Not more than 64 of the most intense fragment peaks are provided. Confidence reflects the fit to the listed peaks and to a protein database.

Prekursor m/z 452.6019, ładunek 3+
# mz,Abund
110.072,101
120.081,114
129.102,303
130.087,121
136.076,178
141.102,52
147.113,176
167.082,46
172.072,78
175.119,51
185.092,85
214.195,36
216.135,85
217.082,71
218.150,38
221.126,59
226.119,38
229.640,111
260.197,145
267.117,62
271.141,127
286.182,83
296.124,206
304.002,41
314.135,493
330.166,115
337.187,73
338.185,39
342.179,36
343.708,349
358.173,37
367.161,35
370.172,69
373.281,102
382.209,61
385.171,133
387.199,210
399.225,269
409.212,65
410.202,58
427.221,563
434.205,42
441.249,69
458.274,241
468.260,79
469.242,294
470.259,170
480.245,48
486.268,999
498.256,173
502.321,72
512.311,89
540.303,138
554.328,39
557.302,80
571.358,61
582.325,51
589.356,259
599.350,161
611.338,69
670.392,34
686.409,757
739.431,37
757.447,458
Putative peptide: SKGNVIAPSEIIK
Probability: 0.99
Alternative assignments: nothing close
Calculated mass: 1354.7820 Da | Error: +1.4 ppm | Matched intensity: 75% | Bond coverage: 10 of 12 | Taxon: Helicobacter cinaedi | Measured neutral mass: 1354.784 Da | Order taken from the database: S1-K2, G3-N4
Assignments:
* 147.113 = y1
* 260.197 = y2
* 373.281 = y3
* 502.321 = y4
* 589.356 = y5
* 686.409 = y6
* 343.708 = y6^2+
* 757.447 = y7
* 216.135 = b2
* 387.199 = b4
* 486.268 = b5
* 599.350 = b6
* 670.392 = b7
* 129.102 = y1-H2O
* 130.087 = y1-NH3
* 739.431 = y7-H2O
* 370.172 = b4-NH3
* 468.260 = b5-H2O
* 469.242 = b5-NH3
* 582.325 = b6-NH3
* 458.274 = a5
* 571.358 = a6
* 167.082 = int PS-H2O
* 172.072 = int GN
* 185.092 = int PS
* 217.082 = int SE
* 271.141 = int GNV
* 296.124 = int PSE-H2O
* 314.135 = int PSE
* 330.166 = int SEI
* 385.171 = int APSE
* 427.221 = int PSEI
* 540.303 = int PSEII

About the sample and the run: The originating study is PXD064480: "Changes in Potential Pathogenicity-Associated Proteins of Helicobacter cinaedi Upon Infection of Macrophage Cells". Sample origin: Helicobacter cinaedi CCUG 18818 = ATCC BAA-847. Sample conditions: strain: ATCC BAA-847. Enzyme used for proteolysis: trypsin. Spectra were acquired on Q Exactive HF.